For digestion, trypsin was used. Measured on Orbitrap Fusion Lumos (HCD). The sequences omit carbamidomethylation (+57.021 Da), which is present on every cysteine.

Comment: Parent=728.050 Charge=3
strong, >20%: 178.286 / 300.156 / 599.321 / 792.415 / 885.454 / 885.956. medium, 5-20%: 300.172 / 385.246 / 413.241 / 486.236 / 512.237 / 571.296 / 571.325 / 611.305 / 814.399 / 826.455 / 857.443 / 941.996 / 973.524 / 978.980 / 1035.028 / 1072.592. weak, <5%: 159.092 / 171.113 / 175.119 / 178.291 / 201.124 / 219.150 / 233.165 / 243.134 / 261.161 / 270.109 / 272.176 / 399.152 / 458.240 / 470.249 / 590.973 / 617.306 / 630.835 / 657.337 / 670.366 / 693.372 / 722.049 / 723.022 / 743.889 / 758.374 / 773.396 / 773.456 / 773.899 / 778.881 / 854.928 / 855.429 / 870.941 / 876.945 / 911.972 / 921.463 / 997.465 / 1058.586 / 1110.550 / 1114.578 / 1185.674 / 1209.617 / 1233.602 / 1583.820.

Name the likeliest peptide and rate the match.
IGELWPGDEIVFVGVTSAHR
Est. probability: 0.99
Lower-ranked matches: none close

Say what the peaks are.
792.415 is y15^2 | 885.956 is y16^2+i | 885.454 is y16^2 | 300.156 is b3 | 599.321 is b5 | 973.524 is y9 | 1072.592 is y10 | 413.241 is b4 | 571.325 is a5 | 826.455 is y8 | 571.296 is y5 | 486.236 is internal-GELW | 611.305 is internal-PGDEIV | 1035.028 is y19^2 | 512.237 is internal-PGDEI | 300.172 is internal-LW | 385.246 is a4 | 941.996 is y17^2 | 1209.617 is b11 | 399.152 is internal-PGDE | 171.113 is b2 | 159.092 is Imm-W | 470.249 is y4 | 175.119 is y1 | 997.465 is b9 | 722.049 is p-H2O^3 | 270.109 is internal-PGD | 201.124 is internal-VT | 743.889 is y14^2 | 243.134 is internal-EL | 670.366 is y6 | 1110.550 is b10 | 272.176 is internal-LW-CO | 1583.820 is y15 | 876.945 is y16-NH3^2 | 1185.674 is y11

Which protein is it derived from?
Molybdopterin synthase catalytic subunit (moaE, P30749), residues 85 to 104.